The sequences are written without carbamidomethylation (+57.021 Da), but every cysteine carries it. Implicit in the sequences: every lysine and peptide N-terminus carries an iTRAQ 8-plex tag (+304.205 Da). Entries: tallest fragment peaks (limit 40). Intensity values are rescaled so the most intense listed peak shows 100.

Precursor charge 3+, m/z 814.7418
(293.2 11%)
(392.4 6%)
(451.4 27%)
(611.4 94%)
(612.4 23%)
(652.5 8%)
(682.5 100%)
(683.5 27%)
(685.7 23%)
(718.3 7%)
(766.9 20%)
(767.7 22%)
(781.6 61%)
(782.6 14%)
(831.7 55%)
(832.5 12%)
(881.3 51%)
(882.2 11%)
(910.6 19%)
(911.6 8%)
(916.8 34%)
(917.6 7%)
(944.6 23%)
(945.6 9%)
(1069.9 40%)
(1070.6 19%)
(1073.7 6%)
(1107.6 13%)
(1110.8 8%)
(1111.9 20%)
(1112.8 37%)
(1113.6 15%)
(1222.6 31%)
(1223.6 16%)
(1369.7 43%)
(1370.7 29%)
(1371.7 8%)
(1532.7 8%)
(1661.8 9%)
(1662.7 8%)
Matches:
1) SFLEYYDFYEVACK (prob. 99%)
Modified residues: only the fixed ones
Molecular formula: C101[13C]14H164N22[15N]2O32S
Calculated mass: 2441.2075 Da
Error: -1.6 ppm
Matched intensity: 76%
Bonds covered: 10 of 13
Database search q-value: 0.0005
Protein: Ubiquitin-conjugating enzyme E2 Z (Ube2z, Q3B7D1)
Stretches of unproven order: F2-L3, E4-Y5, E10-V11
Assigned peaks: 392.4 [b1]; 451.4 [y1]; 611.4 [y2]; 612.4 [y2 iso1]; 652.5 [b3]; 682.5 [y3]; 683.5 [y3 iso1]; 685.7 [b8++]; 766.9 [b9++]; 781.6 [y4 or b4]; 831.7 [y10++ or b10++]; 881.3 [b11++]; 910.6 [y5]; 911.6 [y5 iso1]; 916.8 [b12++]; 944.6 [b5]; 945.6 [b5 iso1]; 1073.7 [y6]; 1107.6 [b6]; 1222.6 [b7]; 1223.6 [b7 iso1]; 1369.7 [b8]; 1370.7 [b8 iso1]; 1532.7 [b9]; 1661.8 [y10 or b10]

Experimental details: The sample was obtained from Rattus rattus. Conditions of this sample: material: INS-1E insulinoma cells; strain: INS-1E. Digestion protease: trypsin. Data were collected with CID fragmentation on LTQ Orbitrap Velos. MS2 resolution: low (0.5 m/z tolerance).